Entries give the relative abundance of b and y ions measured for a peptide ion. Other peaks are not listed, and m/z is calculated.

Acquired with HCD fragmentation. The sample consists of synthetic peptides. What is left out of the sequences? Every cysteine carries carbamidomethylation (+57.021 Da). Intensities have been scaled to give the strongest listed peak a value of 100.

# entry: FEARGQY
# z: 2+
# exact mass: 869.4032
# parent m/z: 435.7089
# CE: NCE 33
182.081: 17 (y1)
277.118: 13 (b2)
367.161: 2 (y3)
504.257: 3 (b4)
523.262: 6 (y4)
561.278: 6 (b5)
594.299: 100 (y5)
689.337: 13 (b6)
723.342: 65 (y6)
//

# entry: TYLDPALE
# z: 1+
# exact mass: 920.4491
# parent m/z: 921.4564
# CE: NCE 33
148.060: 5 (y1)
261.145: 48 (y2)
265.118: 42 (b2)
332.182: 7 (y3)
378.202: 7 (b3)
429.234: 100 (y4)
493.229: 21 (b4)
544.261: 7 (y5)
590.282: 3 (b5)
661.319: 16 (b6)
774.403: 9 (b7)
//

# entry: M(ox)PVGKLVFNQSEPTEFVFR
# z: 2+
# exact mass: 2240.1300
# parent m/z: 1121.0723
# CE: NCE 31
175.119: 23 (y1)
245.095: 23 (b2)
322.187: 11 (y2)
344.164: 34 (b3)
529.280: 16 (b5)
568.324: 21 (y4)
642.364: 23 (b6)
741.433: 20 (b7)
888.501: 7 (b8)
895.467: 66 (y7)
920.983: 6 (y15²⁺)
949.494: 25 (y16²⁺)
999.028: 8 (y17²⁺)
1024.510: 19 (y8)
1047.555: 10 (y18²⁺)
1111.542: 38 (y9)
1239.600: 20 (y10)
1353.643: 50 (y11)
1500.712: 100 (y12)
1599.780: 63 (y13)
1712.864: 48 (y14)
1840.959: 6 (y15)
1897.981: 22 (y16)
//

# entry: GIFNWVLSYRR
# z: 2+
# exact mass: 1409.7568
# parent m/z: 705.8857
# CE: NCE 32
171.113: 12 (b2)
175.119: 100 (y1)
547.299: 25 (y8²⁺)
620.833: 50 (y9²⁺)
677.375: 75 (y10²⁺)
694.399: 25 (y5)
793.468: 12 (y6)
979.547: 12 (y7)
1236.652: 25 (b10)
//

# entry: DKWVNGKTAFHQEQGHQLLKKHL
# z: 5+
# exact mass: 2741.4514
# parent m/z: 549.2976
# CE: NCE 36
132.102: 20 (y1)
244.129: 41 (b2)
269.161: 100 (y2)
319.721: 3 (y5²⁺)
397.256: 16 (y3)
428.888: 2 (b11³⁺)
430.208: 26 (b3)
440.292: 5 (y7²⁺)
465.246: 2 (b8²⁺)
471.574: 3 (b12³⁺)
500.764: 1 (b9²⁺)
508.822: 4 (y8²⁺)
514.588: 3 (b13³⁺)
525.351: 16 (y4)
529.277: 12 (b4)
532.630: 10 (y13³⁺)
537.333: 6 (y9²⁺)
557.274: 2 (b14³⁺)
574.298: 6 (b10²⁺)
581.653: 4 (y14³⁺)
605.332: 4 (y15³⁺)
621.968: 4 (b16³⁺)
638.435: 14 (y5)
639.015: 9 (y16³⁺)
642.828: 4 (b11²⁺)
643.320: 6 (b5)
664.654: 2 (b17³⁺)
665.883: 6 (y11²⁺)
700.720: 4 (y18³⁺)
729.912: 9 (y12²⁺)
738.735: 7 (y19³⁺)
751.519: 9 (y6)
798.442: 5 (y13²⁺)
863.918: 3 (b15²⁺)
871.976: 2 (y14²⁺)
879.577: 2 (y7)
907.495: 2 (y15²⁺)
932.448: 2 (b16²⁺)
958.018: 4 (y16²⁺)
//

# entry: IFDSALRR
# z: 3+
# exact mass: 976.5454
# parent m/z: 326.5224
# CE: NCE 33
175.119: 79 (y1)
222.656: 3 (y3²⁺)
258.174: 10 (y4²⁺)
261.160: 1 (b2)
301.690: 100 (y5²⁺)
331.220: 2 (y2)
359.204: 28 (y6²⁺)
432.738: 50 (y7²⁺)
444.304: 4 (y3)
515.341: 4 (y4)
602.373: 9 (y5)
717.400: 4 (y6)
//

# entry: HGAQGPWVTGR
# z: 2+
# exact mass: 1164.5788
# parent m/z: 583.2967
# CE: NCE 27
195.088: 50 (b2)
266.125: 17 (b3)
394.183: 33 (b4)
715.389: 17 (y6)
772.410: 50 (y7)
900.469: 33 (y8)
971.506: 67 (y9)
1028.527: 100 (y10)
//

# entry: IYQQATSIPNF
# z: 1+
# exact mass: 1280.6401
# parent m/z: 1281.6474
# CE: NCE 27
277.155: 11 (b2)
280.129: 4 (y2)
377.182: 88 (y3)
405.213: 41 (b3)
490.266: 24 (y4)
533.272: 44 (b4)
577.298: 7 (y5)
604.309: 100 (b5)
678.346: 3 (y6)
705.357: 45 (b6)
749.383: 3 (y7)
792.389: 47 (b7)
905.473: 45 (b8)
//

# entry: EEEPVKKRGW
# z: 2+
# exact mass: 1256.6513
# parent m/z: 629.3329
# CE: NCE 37
259.092: 29 (b2)
337.708: 5 (y5²⁺)
387.243: 5 (y6²⁺)
388.135: 4 (b3)
418.220: 16 (y3)
435.769: 54 (y7²⁺)
500.290: 7 (y8²⁺)
527.288: 9 (b9²⁺)
546.315: 28 (y4)
564.812: 6 (y9²⁺)
674.410: 52 (y5)
773.478: 19 (y6)
870.531: 100 (y7)
999.573: 16 (y8)
//

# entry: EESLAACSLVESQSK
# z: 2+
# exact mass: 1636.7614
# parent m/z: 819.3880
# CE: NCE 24
147.113: 3 (y1)
234.145: 11 (y2)
259.092: 15 (b2)
346.124: 21 (b3)
362.203: 6 (y3)
449.235: 30 (y4)
459.209: 10 (b4)
519.250: 2 (y9²⁺)
530.246: 17 (b5)
554.769: 2 (y10²⁺)
578.278: 40 (y5)
590.287: 3 (y11²⁺)
601.283: 10 (b6)
646.829: 4 (y12²⁺)
677.346: 30 (y6)
690.345: 8 (y13²⁺)
761.313: 4 (b7)
790.430: 14 (y7)
848.345: 2 (b8)
877.463: 40 (y8)
961.430: 3 (b9)
1037.493: 73 (y9)
1060.498: 4 (b10)
1108.530: 100 (y10)
1179.567: 72 (y11)
1189.541: 2 (b11)
1292.651: 10 (y12)
1379.683: 13 (y13)
1404.631: 1 (b13)
//

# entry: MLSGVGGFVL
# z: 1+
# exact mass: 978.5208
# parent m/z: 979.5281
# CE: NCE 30
132.102: 3 (y1)
231.170: 18 (y2)
332.164: 43 (b3)
389.185: 100 (b4)
488.254: 59 (b5)
492.282: 8 (y5)
545.275: 20 (b6)
591.350: 7 (y6)
602.297: 19 (b7)
648.372: 14 (y7)
749.365: 61 (b8)
848.433: 16 (b9)
//